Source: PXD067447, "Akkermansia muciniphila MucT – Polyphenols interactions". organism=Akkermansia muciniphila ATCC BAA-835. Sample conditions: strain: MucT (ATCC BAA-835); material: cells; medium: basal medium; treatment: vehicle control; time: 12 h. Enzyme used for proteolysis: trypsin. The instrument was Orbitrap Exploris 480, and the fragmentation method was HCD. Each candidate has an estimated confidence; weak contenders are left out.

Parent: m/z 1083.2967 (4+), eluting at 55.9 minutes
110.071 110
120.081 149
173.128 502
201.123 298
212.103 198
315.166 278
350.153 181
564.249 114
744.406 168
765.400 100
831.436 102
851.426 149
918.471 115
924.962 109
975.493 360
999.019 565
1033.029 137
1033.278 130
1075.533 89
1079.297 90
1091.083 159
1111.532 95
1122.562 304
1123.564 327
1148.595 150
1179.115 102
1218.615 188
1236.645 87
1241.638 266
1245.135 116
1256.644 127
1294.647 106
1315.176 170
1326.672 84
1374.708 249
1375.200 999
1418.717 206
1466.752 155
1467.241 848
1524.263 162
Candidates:
1. AMFVDIGQEKNAFLHFWDALPAALDSSLEEIEREGRPK | very likely, 90%
Modifications: none; Calculated monoisotopic mass: 4329.1528 Da; Bonds covered: 10 of 37; Taxon: Akkermansia muciniphila
Ions assigned:
ion	m/z
y24-NH3(2+)	1375.200
y18(2+)	999.019
y22(2+)	1241.638
y24-H2O(2+)	1374.708
y32(3+)	1218.615
b3	350.153
y23(2+)	1315.176
y20(2+)	1091.083
y21(2+)	1148.595
immonium F	120.081
b15(2+)	851.426
b5	564.249
immonium H	110.071
b16(2+)	924.962
y34(3+)	1294.647
y13(2+)	765.400
Apparently also in the isolation window: SINPSPYMFFMRLPEVTLFGSSPELMVR, charge 3, m/z 1082.54; its peaks: b2 201.123, b3 315.166, y6 744.406, y7 831.436, y8 918.471, y9 975.493, y10 1122.562